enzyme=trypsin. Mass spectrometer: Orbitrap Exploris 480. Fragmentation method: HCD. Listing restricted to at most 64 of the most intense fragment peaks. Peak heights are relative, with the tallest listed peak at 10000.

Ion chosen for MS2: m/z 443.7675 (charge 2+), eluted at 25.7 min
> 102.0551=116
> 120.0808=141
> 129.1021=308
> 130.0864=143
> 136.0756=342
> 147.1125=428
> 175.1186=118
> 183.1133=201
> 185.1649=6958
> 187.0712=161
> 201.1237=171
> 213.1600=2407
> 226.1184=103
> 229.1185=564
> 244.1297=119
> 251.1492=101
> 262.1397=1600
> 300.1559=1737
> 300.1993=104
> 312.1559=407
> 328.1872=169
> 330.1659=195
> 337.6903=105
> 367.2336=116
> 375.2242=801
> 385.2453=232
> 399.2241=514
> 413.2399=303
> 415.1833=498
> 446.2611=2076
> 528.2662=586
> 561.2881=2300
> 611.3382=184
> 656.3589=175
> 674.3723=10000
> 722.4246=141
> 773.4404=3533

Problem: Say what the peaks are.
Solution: y_1 +K = 147.1125, y_2 +D = 262.1397, y_3 +L = 375.2242, y_4 +A = 446.2611, y_5 +D = 561.2881, y_6 +I = 674.3723, y_6++ = 337.6903, y_7 +V = 773.4404, b_2 +IV = 213.1600, y_1-H2O = 129.1021, y_1-NH3 = 130.0864, y_2-H2O = 244.1297, y_6-H2O = 656.3589, a_2 = 185.1649, internal-DA = 187.0712, internal-ID-CO = 201.1237, internal-ID = 229.1185, internal-IDA = 300.1559, internal-VID = 328.1872, internal-VIDA = 399.2241, internal-IDAL = 413.2399, internal-DALD = 415.1833

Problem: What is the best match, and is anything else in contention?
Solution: IVIDALDK
Conf.: high
Could also be: none close

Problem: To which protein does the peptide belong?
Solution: Citrate synthase (Celly_2176, F0RF22, Cellulophaga lytica), residues 214 to 221.